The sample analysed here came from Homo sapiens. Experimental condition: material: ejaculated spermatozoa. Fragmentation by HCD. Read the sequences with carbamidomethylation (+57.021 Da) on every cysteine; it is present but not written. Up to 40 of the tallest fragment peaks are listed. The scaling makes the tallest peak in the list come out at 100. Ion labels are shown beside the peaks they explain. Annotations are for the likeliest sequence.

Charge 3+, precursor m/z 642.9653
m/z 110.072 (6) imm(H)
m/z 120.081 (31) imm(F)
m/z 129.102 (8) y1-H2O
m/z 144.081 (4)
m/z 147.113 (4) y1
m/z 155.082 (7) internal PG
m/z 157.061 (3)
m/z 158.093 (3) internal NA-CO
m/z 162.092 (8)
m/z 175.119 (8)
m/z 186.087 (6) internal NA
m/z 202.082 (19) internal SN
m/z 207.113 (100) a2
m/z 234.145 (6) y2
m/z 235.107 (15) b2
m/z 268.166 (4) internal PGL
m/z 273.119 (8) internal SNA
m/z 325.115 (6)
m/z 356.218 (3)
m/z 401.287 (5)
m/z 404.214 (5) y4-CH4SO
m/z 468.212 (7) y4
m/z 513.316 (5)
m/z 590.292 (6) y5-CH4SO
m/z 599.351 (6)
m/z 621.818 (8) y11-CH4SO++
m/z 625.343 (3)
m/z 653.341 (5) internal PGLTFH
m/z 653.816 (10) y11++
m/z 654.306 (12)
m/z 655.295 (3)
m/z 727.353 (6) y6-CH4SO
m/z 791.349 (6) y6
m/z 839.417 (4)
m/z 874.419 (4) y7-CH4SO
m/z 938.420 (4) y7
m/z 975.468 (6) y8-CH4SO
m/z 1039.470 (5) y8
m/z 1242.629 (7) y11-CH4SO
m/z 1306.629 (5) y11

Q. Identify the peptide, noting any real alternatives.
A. SFSNANPGLTFHWSM(ox)SK 99%

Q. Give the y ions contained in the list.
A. y1, y2, y4, y6, y7, y8 and y11.

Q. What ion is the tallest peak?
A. Ion: a2. m/z: 207.113. Corresponds to the first 2 residues (SF), charge 1+, minus CO.